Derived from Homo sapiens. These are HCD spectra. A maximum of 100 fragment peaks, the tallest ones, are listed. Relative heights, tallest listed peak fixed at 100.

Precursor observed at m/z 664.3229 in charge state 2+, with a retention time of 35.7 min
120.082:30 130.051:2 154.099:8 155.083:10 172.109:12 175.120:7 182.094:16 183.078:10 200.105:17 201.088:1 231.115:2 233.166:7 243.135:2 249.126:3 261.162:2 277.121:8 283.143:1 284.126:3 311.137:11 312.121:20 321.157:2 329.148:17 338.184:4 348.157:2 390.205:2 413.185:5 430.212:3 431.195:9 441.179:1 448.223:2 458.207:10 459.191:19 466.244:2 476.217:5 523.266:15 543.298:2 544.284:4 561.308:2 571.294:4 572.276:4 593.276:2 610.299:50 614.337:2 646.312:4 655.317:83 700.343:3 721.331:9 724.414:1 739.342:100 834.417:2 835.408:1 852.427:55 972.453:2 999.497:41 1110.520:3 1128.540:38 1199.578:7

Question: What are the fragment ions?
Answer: {"immonium F": 120.082, "a(2)": 172.109, "y(1)": 175.120, "b(2)-H2O": 182.094, "b(2)-NH3": 183.078, "b(2)": 200.105, "int(AE)": 201.088, "int(FI-CO)": 233.166, "int(IE)": 243.135, "int(EF-CO)": 249.126, "int(FI)": 261.162, "int(EF)": 277.121, "b(3)-H2O": 311.137, "b(3)-NH3": 312.121, "y(2)-NH3": 321.157, "b(3)": 329.148, "y(2)": 338.184, "int(AEF)": 348.157, "int(EFI)": 390.205, "a(4)": 448.223, "b(4)-H2O": 458.207, "b(4)-NH3": 459.191, "y(3)": 466.244, "b(4)": 476.217, "y(4)": 523.266, "b(5)-H2O": 571.294, "b(5)-NH3": 572.276, "y(5)-NH3": 593.276, "y(5)": 610.299, "precursor-H2O++": 655.317, "y(6)-H2O": 721.331, "y(6)": 739.342, "y(7)-H2O": 834.417, "y(7)-NH3": 835.408, "y(7)": 852.427, "b(9)-H2O": 972.453, "y(8)": 999.497, "y(9)-H2O": 1110.520, "y(9)": 1128.540, "y(10)": 1199.578}

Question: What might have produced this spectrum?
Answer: QAEFIESGQYR
Estimated confidence: confident

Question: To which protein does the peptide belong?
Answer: Transcription initiation factor TFIID subunit 7-like (TAF7L, Q5H9L4), residues 372 to 382.

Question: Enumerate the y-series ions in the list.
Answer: y1, y2, y3, y4, y5, y6, y7, y8, y9 and y10.